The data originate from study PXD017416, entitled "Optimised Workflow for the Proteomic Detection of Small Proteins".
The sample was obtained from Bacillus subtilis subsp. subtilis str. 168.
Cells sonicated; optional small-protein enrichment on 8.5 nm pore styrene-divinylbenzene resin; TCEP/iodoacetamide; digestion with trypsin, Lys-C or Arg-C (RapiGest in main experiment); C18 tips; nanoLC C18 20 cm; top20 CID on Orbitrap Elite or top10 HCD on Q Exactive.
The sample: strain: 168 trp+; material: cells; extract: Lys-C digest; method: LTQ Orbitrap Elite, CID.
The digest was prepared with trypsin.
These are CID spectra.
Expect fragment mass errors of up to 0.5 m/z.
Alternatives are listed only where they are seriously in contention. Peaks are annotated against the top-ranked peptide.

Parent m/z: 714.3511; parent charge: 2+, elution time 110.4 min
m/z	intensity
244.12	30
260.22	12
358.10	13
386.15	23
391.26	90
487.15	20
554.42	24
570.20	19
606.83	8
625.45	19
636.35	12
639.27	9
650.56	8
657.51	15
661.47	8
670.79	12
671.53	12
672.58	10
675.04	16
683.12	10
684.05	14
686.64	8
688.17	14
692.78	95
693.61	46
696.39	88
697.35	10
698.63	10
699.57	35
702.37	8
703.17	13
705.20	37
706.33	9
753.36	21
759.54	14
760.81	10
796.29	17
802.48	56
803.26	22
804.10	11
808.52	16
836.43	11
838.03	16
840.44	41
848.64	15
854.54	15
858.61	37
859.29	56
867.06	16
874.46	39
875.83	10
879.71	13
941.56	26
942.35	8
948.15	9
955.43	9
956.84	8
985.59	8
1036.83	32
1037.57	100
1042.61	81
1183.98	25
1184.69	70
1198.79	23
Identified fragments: y2 +PK at 244.12, y3 +F at 391.26, y4 +Y at 554.42, y5 +A at 625.45, y6 +Q at 753.36, y7 +S at 840.44, y8 +T at 941.56, y9 +T at 1042.61, y11 +GV at 1198.79, b3 +[+43.0058]-WGV at 386.15, b4 +T at 487.15, b8 at 874.46, b9 +Y at 1037.57, b10 +F at 1184.69, b5-H2O at 570.20, a3 at 358.10, prec-H2O 2+ at 705.20
Sequence: [+43.0058]-WGVTTSQAYFPK
Estimated confidence: 0.90
Molecular formula: C67H94N16O19
Calculated monoisotopic mass: 1426.6881 Da
Precursor error: -0.3 ppm
Matched intensity: 42%
Bonds covered: 9 of 11
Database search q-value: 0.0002
Species: Bacillus subtilis
Order taken from the database: G2-V3, P11-K12